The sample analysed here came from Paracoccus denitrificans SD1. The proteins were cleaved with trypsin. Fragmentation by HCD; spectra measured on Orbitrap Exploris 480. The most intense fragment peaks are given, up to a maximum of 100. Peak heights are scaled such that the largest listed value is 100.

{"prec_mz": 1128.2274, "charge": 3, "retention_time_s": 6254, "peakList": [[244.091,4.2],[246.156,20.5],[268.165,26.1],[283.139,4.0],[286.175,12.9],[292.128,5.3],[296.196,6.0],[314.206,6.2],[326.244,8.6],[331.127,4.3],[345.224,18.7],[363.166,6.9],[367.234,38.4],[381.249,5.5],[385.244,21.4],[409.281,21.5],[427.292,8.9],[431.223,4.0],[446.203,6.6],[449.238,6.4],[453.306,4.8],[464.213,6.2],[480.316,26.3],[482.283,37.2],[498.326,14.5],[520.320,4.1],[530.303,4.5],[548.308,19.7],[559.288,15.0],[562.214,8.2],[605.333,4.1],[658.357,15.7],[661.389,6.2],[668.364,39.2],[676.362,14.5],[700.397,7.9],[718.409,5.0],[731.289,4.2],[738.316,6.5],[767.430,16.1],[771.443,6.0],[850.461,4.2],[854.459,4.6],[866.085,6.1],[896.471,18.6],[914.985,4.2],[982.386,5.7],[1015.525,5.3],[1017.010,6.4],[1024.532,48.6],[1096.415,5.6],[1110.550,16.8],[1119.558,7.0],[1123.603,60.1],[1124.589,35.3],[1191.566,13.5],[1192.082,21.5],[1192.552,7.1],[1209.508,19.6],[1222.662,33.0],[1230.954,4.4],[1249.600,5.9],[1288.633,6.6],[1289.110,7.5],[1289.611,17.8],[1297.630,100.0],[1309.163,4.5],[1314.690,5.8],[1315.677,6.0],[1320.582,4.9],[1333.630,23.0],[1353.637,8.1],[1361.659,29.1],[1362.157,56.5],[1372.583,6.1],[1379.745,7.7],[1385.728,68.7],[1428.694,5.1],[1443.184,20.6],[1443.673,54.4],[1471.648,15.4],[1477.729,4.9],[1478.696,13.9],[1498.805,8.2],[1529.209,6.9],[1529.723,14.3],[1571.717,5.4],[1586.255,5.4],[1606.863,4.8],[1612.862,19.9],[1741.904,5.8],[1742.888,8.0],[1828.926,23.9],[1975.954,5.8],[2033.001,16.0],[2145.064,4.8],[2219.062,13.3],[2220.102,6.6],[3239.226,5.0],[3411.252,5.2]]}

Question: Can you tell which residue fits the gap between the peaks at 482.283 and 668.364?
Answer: The spacing of 186.081 matches tryptophan (W), whose residue mass is 186.079.

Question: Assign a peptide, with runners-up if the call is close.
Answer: IVITAYGAPDYGEGFSENIYVVQEVWHVAR (99%)

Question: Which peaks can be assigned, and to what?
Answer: 1297.630 y22++, 1385.728 y11, 1123.603 y9, 1362.157 y24++ isotope, 1024.532 y8, 668.364 y5, 482.283 y4, 1222.662 y10, 1361.659 y24++, 480.316 b5-H2O, 268.165 int ITA-H2O, 1828.926 y15, 409.281 b4-H2O, 385.244 int VITA, 1443.184 y25++, 246.156 y2, 1612.862 y13, 345.224 y3, 896.471 y7, 1289.611 y22-NH3++ isotope, 767.430 y6, 2033.001 y17, 498.326 b5, 1529.723 y27++ isotope, 1478.696 y26++, 1191.566 y20++, 2219.062 y19, 286.175 int ITA, 427.292 b4, 326.244 b3, 1498.805 y12, 562.214 int PDYGE, 700.397 b7-H2O, 1289.110 y22-NH3++, 1529.209 y27++, 363.166 int AYGA, 1288.633 y22-H2O++, 449.238 int ITAY, 1017.010 y17++, 314.206 int VIT, 661.389 b6, 296.196 int VIT-H2O, 771.443 b8-H2O, 1741.904 y14, 292.128 int AYG, 718.409 b7, 2145.064 y18-NH3, 331.127 int SEN, 244.091 int EN, 914.985 y15++

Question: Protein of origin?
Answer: Uncharacterized protein (Pden_3850, A1B8S2), residues 46 to 75.